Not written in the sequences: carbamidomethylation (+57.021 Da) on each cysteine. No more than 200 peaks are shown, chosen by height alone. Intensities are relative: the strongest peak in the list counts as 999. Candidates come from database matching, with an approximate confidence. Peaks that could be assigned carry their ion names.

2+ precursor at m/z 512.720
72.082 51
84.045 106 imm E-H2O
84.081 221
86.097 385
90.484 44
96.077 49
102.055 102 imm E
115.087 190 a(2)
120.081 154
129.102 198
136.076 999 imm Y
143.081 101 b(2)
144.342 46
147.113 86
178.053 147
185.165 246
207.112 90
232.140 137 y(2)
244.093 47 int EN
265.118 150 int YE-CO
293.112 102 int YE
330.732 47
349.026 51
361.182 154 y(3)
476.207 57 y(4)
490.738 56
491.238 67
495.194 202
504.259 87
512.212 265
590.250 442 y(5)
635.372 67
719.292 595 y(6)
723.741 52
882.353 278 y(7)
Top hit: AAYENDEGR
Conf.: 99%
Runners-up: none
Calculated monoisotopic mass: 1023.4258 Da
Explained intensity: 57%
Backbone bonds with an ion: 6 of 8
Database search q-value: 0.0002
Protein: Protein involved in gliding motility SprD (SAMN05444388_108159, A0A1M5RII7)
Position in protein: 1405-1413
Organism: Flavobacterium johnsoniae
Measured neutral mass: 1023.425 Da
Residues whose order the peaks leave open: G8-R9

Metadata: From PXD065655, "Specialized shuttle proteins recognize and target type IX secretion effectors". Taxon: Flavobacterium johnsoniae. Cells cross-linked with DSSO, lysed in DDM, anti-GFP agarose pull-down, short SDS-PAGE stacking, in-gel trypsin digest; nanoLC C18 50 cm, Q Exactive Plus, data-dependent top-10 HCD, label-free quantification. The sample: strain: CJ1827 (streptomycin-resistant derivative of ATCC 17061); material: cell lysate; medium: Casitone Yeast Extract (CYE); extract: anti-GFP co-immunoprecipitation after DSSO cross-linking. The peptides result from digestion with trypsin. The mass spectrometer used for acquisition was Q Exactive Plus. Fragment m/z values are singly charged equivalents where a charge could be assigned, and as recorded otherwise.